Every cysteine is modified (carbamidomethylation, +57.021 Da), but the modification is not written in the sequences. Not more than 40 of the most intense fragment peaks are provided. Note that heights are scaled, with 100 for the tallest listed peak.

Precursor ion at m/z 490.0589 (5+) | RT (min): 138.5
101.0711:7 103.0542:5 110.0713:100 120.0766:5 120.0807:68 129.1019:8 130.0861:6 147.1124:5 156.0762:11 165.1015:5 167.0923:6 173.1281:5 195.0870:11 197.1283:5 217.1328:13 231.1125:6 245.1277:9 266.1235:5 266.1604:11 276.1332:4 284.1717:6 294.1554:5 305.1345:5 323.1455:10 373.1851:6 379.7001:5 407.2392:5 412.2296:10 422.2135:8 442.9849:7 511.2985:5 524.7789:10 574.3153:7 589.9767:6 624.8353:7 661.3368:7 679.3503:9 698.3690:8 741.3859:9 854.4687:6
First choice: GQHVLGSPFQFTVGHITEVGAHK (confident, 99%)
Mods: none
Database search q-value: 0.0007
Precursor neutral mass: 2445.258 Da
Marked peaks: immonium Q (101.0711), immonium H (110.0713), immonium F (120.0807), y1-H2O (129.1019), y1-NH3 (130.0861), y1 (147.1124), internal GH-CO (167.0923), internal GH (195.0870), internal PF-CO (217.1328), internal PF (245.1277), internal QH (266.1235), y2-H2O (266.1604), internal FQ (276.1332), y2 (284.1717), internal VGH (294.1554), b3-H2O (305.1345), b3 (323.1455), internal PFQ (373.1851), b8-H2O++ (379.7001), internal HVLG (407.2392), y4 (412.2296), b4 (422.2135), y5 (511.2985), y10++ (524.7789), y11++ (574.3153), y16+++ (589.9767), y12++ (624.8353), b7-H2O (661.3368), b7 (679.3503), y13++ (698.3690), y7 (741.3859), y8 (854.4687)

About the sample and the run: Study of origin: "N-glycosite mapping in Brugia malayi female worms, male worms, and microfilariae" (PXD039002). In terms of species, the sample is from Brugia malayi. Sample details: material: microfilariae; time: microfilariae; treatment: PNGase F deglycosylation in 18O water; extract: total tryptic peptides (no enrichment). Proteolytic enzyme: trypsin. Spectra were acquired by HCD fragmentation; the instrument was Q Exactive.